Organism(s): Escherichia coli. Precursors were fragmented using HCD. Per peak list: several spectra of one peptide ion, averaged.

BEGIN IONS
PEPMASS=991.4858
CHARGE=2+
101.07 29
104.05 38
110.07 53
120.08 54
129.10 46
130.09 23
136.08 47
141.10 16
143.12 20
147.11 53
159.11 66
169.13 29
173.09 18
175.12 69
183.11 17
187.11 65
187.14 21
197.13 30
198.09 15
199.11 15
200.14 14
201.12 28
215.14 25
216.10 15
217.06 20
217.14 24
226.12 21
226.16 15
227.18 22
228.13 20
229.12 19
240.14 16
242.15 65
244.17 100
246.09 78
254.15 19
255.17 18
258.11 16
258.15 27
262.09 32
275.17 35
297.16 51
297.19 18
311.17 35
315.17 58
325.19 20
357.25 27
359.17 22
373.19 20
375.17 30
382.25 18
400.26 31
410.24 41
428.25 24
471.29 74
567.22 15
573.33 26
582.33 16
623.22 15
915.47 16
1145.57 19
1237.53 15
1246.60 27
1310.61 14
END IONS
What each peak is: y1+ = 147.11, y2+ = 244.17, y3+ = 357.25, y5+ = 573.33, b2+ = 187.11, b3+ = 258.15, b4+ = 315.17, b5+ = 428.25, y1-H2O+ = 129.10, y1-NH3+ = 130.09, y2-H2O+ = 226.16, y8-CH4SO+ = 915.47, y10-CH4SO+ = 1145.57, y11-CH4SO+ = 1246.60, b3-H2O+ = 240.14, b4-H2O+ = 297.16, b5-H2O+ = 410.24, a2+ = 159.11, a5+ = 400.26, VAG internal = 228.13, AGL internal = 242.15, AGLM internal = 373.19, imm. M = 104.05
Sequences that fit:
1. SVAGLMITTEC[+57.0215]M[+15.9949]VTDLPK (firm, 98%)
Modifications: carbamidomethylation on C11 and oxidation on M12 | Theoretical neutral mass: 1980.9570 Da | Backbone bonds with an ion: 8 of 17 | Protein: Chaperonin GroEL (groEL, P0A6F5) | Protein positions: 509-526 | Species: Escherichia coli